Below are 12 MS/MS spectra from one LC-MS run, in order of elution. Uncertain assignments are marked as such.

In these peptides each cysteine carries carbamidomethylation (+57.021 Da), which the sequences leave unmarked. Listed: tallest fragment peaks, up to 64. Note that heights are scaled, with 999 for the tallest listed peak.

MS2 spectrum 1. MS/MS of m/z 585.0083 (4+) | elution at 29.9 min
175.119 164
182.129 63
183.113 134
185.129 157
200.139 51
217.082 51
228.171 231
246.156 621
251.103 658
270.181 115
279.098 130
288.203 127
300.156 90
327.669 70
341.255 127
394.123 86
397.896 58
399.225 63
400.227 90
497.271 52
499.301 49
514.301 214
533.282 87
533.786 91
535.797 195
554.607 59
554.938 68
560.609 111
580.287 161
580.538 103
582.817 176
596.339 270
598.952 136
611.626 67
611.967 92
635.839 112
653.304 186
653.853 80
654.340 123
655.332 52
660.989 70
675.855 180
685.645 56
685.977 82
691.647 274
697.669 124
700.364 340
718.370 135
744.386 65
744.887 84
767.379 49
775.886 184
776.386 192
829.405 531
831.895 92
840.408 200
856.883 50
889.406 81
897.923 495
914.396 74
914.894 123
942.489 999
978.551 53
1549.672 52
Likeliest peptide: no reliable match
Observed mass: 2336.004 Da

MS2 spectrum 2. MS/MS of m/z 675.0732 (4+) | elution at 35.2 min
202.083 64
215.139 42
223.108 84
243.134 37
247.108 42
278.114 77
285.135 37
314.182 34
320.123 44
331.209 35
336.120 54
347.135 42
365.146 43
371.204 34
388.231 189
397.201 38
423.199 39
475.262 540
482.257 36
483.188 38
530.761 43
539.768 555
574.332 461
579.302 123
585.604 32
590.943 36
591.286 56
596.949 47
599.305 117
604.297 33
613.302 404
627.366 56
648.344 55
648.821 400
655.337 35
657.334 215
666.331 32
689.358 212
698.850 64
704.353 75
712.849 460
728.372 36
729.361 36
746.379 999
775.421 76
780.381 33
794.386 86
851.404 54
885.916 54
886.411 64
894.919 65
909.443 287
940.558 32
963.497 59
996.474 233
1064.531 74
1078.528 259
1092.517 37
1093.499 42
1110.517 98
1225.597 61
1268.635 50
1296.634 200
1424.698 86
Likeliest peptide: NGLHRPVSTDFAQYNSYGDVSGGVR as its M+1 isotope
Match confidence: 90%
Other candidates: none
Molecular formula: C116H174N36O39 | Share of listed intensity explained: 46% | Cleavages seen: 9 of 24 | Observed mass: 2696.264 Da (M+1 peak) | Residues whose order the peaks leave open: N1-Y14, G23-R25
Marked peaks: 746.379 is y(8), 475.262 is y(5), 574.332 is y(6), 909.443 is y(9), 996.474 is y(10), 689.358 is y(7), 388.231 is y(4), 1110.517 is y(11), 278.114 is YN internal, 886.411 is b(16)-NH3++ M+1, 202.083 is NS internal, 885.916 is b(16)-NH3++, 336.120 is YGD internal, 530.761 is b(10)-NH3++, 365.146 is YNS internal, 1093.499 is y(11)-NH3, 347.135 is YNS-H2O internal, 1092.517 is y(11)-H2O, 728.372 is y(8)-H2O, 331.209 is y(3), 371.204 is y(4)-NH3, 314.182 is y(3)-NH3, 604.297 is b(11)-NH3++

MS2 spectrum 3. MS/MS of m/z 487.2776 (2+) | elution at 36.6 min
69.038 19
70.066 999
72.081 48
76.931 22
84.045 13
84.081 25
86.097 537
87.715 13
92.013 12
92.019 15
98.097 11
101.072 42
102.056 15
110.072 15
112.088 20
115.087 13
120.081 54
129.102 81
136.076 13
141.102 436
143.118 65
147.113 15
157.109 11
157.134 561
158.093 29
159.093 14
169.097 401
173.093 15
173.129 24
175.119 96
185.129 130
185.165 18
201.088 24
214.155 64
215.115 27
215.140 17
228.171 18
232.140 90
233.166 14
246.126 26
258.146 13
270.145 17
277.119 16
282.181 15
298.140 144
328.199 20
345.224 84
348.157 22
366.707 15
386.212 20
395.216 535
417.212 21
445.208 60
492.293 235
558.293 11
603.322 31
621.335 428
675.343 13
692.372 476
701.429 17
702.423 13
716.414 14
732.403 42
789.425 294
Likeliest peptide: ALPAEFIGR
Match confidence: 99%
Other candidates: none
Molecular formula: C45H72N12O12 | Share of listed intensity explained: 89% | Cleavages seen: 7 of 8 | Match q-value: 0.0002 | Observed mass: 972.541 Da | Residues whose order the peaks leave open: A1-L2
Marked peaks: 70.066 is Imm-P, 157.134 is a(2), 86.097 is Imm-L/I, 395.216 is y(7)++, 692.372 is y(6), 141.102 is PA-CO internal, 621.335 is y(5), 169.097 is PA internal, 789.425 is y(7), 492.293 is y(4), 298.140 is PAE internal, 185.129 is b(2), 175.119 is y(1), 232.140 is y(2), 345.224 is y(3), 445.208 is PAEF internal, 120.081 is Imm-F, 603.322 is y(5)-H2O, 158.093 is y(1)-NH3, 215.115 is y(2)-NH3, 201.088 is AE internal, 348.157 is AEF internal, 112.088 is Imm-R-NH3, 386.212 is y(7)-H2O++, 328.199 is y(3)-NH3, 277.119 is EF internal, 282.181 is b(3), 173.093 is AE-CO internal, 102.056 is Imm-E, 675.343 is y(6)-NH3, 84.045 is Imm-E-H2O, 157.109 is y(1)-H2O, 558.293 is PAEFI internal

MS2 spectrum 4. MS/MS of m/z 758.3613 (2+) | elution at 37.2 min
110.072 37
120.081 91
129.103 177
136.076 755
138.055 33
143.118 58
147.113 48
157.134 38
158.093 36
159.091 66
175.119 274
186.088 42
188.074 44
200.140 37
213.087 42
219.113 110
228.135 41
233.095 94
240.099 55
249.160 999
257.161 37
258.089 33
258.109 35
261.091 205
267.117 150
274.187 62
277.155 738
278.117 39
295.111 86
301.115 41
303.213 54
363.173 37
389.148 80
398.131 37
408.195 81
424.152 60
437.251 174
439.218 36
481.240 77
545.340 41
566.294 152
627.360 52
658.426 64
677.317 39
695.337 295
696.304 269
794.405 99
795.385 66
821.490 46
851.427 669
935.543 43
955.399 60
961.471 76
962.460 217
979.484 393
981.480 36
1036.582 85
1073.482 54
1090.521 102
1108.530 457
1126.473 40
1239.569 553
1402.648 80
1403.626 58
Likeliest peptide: IYMEQGVEEYVR
Match confidence: 99%
Other candidates: none
Molecular formula: C67H102N16O22S | Share of listed intensity explained: 77% | Cleavages seen: 10 of 11 | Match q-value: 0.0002 | Observed mass: 1514.708 Da | Residues whose order the peaks leave open: I1-Y2
Marked peaks: 249.160 is a(2), 136.076 is Imm-Y, 277.155 is b(2), 851.427 is y(7), 1239.569 is y(10), 1108.530 is y(9), 979.484 is y(8), 695.337 is y(5), 175.119 is y(1), 962.460 is y(8)-NH3, 261.091 is ME internal, 437.251 is y(3), 566.294 is y(4), 267.117 is YM-CO internal, 1090.521 is y(9)-H2O, 794.405 is y(6), 233.095 is ME-CO internal, 295.111 is YM internal, 408.195 is b(3), 389.148 is MEQ internal, 481.240 is y(8)-H2O++, 961.471 is y(8)-H2O, 274.187 is y(2), 424.152 is YME internal, 240.099 is EQ-H2O internal, 186.088 is QG internal, 257.161 is y(2)-NH3, 158.093 is y(1)-NH3, 258.109 is EQ internal

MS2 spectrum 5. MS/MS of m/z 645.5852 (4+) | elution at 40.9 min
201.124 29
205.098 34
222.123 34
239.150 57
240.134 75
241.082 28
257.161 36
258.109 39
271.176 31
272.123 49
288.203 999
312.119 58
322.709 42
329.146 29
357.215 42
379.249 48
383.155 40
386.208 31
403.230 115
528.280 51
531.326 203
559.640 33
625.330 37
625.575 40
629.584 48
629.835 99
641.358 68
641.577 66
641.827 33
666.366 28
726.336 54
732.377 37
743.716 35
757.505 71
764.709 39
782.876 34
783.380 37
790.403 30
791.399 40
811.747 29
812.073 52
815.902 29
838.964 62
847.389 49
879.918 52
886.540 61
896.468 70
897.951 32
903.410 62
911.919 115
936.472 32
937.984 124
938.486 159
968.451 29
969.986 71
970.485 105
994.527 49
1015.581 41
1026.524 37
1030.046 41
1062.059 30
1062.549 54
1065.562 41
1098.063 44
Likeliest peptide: none found
Observed mass: 2578.312 Da

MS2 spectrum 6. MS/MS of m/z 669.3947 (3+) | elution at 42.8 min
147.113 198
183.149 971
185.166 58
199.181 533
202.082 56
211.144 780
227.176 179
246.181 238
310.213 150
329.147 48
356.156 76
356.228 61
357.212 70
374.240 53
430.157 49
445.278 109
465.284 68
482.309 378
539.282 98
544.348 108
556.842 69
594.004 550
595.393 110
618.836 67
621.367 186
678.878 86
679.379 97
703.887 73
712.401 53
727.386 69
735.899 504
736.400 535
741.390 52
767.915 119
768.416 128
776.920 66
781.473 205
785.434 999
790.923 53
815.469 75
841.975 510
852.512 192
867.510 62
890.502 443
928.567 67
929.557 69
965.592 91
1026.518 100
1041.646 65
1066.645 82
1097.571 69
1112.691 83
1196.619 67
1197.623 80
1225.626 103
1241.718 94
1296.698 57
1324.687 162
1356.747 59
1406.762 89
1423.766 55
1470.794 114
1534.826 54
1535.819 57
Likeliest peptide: LLPLVNDEALIRDVAQVK
Match confidence: 99%
Other candidates: none
Molecular formula: C90H156N24O27 | Share of listed intensity explained: 74% | Cleavages seen: 15 of 17 | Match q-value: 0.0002 | Observed mass: 2005.162 Da | Residues whose order the peaks leave open: R12-D13
Marked peaks: 785.434 is y(14)++, 183.149 is LP-CO internal, 211.144 is LP internal, 594.004 is y(16)+++, 736.400 is y(13)++ M+1, 199.181 is a(2), 841.975 is y(15)++, 735.899 is y(13)++, 890.502 is y(16)++, 246.181 is y(2), 147.113 is y(1), 621.367 is y(11)++, 227.176 is b(2), 310.213 is PLV internal, 1470.794 is y(13), 445.278 is y(4), 544.348 is y(5), 539.282 is PLVND internal, 679.379 is y(12)++ M+1, 1241.718 is y(11), 678.878 is y(12)++, 1112.691 is y(10), 815.469 is y(7), 357.212 is y(3)-NH3, 727.386 is y(13)-NH3++, 556.842 is y(10)++, 928.567 is y(8), 776.920 is y(14)-NH3++, 1041.646 is y(9), 356.228 is y(3)-H2O, 1356.747 is y(12), 374.240 is y(3), 430.157 is NDEA internal, 329.147 is VND internal
Likely also present: NSATLAWLPPLR/2 at m/z 669.88, with 202.082 is b(2), 482.309 is y(4), 595.393 is y(5), 781.473 is y(6), 852.512 is y(7), 965.592 is y(8), 1066.645 is y(9)

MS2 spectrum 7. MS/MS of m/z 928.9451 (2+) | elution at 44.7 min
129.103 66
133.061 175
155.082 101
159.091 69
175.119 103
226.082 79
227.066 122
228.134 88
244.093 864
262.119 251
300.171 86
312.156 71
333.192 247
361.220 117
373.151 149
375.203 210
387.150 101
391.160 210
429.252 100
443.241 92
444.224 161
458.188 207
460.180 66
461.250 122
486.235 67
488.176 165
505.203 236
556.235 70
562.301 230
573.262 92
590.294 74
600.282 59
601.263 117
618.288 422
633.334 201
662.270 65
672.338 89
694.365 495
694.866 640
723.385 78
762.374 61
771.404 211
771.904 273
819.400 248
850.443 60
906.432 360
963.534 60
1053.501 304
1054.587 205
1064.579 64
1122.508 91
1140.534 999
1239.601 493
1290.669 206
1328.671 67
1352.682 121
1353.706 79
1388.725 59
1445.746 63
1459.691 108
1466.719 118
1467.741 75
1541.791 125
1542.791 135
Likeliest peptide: DQFNLVSFSGEATQWK
Match confidence: 99%
Other candidates: none
Molecular formula: C84H121N21O27 | Share of listed intensity explained: 60% | Cleavages seen: 13 of 15 | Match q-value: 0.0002 | Observed mass: 1855.876 Da | Residues whose order the peaks leave open: D1-Q2, W15-K16
Marked peaks: 1140.534 is y(10), 244.093 is b(2), 1239.601 is y(11), 618.288 is b(5), 906.432 is y(8), 1053.501 is y(9), 262.119 is FN internal, 819.400 is y(7), 333.192 is y(2), 505.203 is b(4), 562.301 is y(4), 375.203 is FNL internal, 391.160 is b(3), 633.334 is y(5), 488.176 is b(4)-NH3, 444.224 is y(3)-NH3, 373.151 is b(3)-H2O, 461.250 is y(3), 227.066 is b(2)-NH3, 1352.682 is y(12), 1466.719 is y(13), 601.263 is b(5)-NH3, 443.241 is y(3)-H2O, 228.134 is NL internal, 226.082 is b(2)-H2O, 590.294 is a(5), 159.091 is Imm-W, 129.103 is y(1)-H2O, 762.374 is y(6), 600.282 is b(5)-H2O
Likely also present: ISIPGPPETLQVFDVSR/2 at m/z 928.00, with 175.119 is y(1), 361.220 is y(3), 850.443 is y(7), 1064.579 is y(9), 1290.669 is y(11), 1541.791 is y(14)

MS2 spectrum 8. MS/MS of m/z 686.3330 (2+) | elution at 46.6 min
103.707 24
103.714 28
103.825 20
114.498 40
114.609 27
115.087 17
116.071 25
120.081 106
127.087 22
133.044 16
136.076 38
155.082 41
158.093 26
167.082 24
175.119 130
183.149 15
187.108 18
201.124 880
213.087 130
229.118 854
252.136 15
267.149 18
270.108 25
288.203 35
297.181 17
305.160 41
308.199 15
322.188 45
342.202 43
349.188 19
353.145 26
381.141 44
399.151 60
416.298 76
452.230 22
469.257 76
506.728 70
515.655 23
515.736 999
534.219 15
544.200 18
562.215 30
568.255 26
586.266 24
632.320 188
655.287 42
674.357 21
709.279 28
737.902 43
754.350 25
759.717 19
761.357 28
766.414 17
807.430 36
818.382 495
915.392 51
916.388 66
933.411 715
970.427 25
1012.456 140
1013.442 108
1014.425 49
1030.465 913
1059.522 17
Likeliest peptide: no confident match
Observed mass: 1370.651 Da

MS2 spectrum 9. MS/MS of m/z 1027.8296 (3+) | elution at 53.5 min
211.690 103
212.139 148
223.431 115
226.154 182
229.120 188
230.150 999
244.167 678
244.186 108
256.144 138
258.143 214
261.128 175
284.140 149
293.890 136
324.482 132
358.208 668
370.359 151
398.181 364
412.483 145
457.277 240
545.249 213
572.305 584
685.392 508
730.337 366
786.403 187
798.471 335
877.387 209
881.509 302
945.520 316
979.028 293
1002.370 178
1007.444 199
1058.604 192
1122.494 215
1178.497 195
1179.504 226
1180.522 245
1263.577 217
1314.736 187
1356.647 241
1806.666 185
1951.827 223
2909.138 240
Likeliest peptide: unknown
Observed mass: 3080.467 Da

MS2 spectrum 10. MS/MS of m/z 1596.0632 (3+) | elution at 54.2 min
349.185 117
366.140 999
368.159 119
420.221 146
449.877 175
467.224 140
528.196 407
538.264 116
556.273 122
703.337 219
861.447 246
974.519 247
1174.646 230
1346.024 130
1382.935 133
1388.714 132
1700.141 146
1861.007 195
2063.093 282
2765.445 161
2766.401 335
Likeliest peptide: unknown
Observed mass: 4785.168 Da

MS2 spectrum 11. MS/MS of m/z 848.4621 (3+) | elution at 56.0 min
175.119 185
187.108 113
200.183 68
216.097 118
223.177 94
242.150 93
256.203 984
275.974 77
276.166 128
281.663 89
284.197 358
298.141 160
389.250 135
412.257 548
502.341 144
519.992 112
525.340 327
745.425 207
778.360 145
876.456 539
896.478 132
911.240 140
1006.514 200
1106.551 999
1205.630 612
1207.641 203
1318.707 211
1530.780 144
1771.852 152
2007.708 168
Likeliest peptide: unknown
Observed mass: 2542.364 Da

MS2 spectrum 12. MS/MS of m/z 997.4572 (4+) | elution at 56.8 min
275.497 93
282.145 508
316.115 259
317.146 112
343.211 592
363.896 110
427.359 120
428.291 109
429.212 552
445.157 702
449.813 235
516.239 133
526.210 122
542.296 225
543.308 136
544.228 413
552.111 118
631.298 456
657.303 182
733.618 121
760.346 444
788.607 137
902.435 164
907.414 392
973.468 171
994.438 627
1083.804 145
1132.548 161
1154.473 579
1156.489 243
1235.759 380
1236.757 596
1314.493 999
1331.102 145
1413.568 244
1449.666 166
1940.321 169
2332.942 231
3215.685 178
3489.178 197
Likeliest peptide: DAEEVISQTIDTIADM[Oxidation]IKNNVEQVCCSFECQPAR
Match confidence: 90%
Other candidates: none
Molecular formula: C163H264N46O62S4 | Share of listed intensity explained: 52% | Cleavages seen: 12 of 33 | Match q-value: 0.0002 | Taxon: Sus scrofa | Observed mass: 3985.800 Da | Residues whose order the peaks leave open: D1-E3, S7-Q23, C30-Q31, P32-R34
Marked peaks: 1314.493 is y(10), 445.157 is b(4), 994.438 is y(8), 343.211 is y(3), 1154.473 is y(9), 631.298 is y(5), 760.346 is y(6), 544.228 is b(5), 907.414 is y(7), 316.115 is b(3), 1413.568 is y(11), 657.303 is b(6), 526.210 is b(5)-H2O, 317.146 is SQT internal

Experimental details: The sample originates from Sus scrofa domesticus. Proteolytic enzyme: trypsin. The fragmentation method was HCD, and the measurements were made on Q Exactive HF.